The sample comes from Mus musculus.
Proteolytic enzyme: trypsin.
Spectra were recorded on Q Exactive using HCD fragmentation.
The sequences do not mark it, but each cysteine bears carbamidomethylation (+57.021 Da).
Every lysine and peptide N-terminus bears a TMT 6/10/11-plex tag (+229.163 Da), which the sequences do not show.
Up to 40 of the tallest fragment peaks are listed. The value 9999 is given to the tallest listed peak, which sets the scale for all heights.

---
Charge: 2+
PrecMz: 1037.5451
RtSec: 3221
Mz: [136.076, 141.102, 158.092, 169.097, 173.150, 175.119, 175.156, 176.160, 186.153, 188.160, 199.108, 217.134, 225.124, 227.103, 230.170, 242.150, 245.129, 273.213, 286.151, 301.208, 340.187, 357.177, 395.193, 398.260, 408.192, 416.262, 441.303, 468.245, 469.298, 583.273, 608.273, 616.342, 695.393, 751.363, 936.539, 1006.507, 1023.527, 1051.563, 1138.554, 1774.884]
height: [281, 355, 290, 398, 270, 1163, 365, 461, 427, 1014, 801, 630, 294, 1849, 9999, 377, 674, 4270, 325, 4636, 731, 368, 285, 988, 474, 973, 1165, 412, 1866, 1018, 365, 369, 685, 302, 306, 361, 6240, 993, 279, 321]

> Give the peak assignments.
y1 +R (175.119); y3 +LQ (416.262); y5 +AE (616.342); y8 +PFY (1023.527); y9 +D (1138.554); b1 +A (301.208); b2 +P (398.260); b3 +A (469.298); b5 +PE (695.393); b7 +LQ (936.539); b8 +D (1051.563); y1-17 (158.092); y2-17 (286.151); y8-17 (1006.507); a1 (273.213); a3 (441.303); internal-PA-28 (141.102); internal-PA (169.097); internal-PE-28 (199.108); internal-PF-28 (217.134); internal-PE (227.103); internal-LQ (242.150); internal-PF (245.129); internal-PEL (340.187); internal-LQD (357.177); internal-PAPE (395.193); internal-PFY (408.192); internal-PELQ (468.245); internal-PELQD (583.273); internal-PFYAE (608.273); imm(Y) (136.076); whole tag (230.170)

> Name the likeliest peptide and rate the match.
#1 APAPELQDPFYAELQR, 99%

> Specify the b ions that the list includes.
b1, b2, b3, b5, b7 and b8.